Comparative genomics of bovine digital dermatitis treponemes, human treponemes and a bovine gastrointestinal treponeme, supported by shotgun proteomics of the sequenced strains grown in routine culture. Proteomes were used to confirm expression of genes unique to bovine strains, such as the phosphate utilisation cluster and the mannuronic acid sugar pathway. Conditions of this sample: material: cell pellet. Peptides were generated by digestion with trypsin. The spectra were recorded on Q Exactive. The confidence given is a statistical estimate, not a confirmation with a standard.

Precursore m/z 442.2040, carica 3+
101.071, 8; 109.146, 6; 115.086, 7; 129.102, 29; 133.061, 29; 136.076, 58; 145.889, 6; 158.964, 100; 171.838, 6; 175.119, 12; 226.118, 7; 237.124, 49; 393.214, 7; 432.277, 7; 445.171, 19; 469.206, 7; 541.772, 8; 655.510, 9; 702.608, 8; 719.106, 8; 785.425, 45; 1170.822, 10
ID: TYDC[Carbamidomethyl]PQEQKR (0.60)
Measured neutral mass: 1323.590 Da
Peak annotations: imm. Q at 101.071 | imm. Y at 136.076 | y1 at 175.119 | a2 at 237.124 | y6²⁺ at 393.214 | y6 at 785.425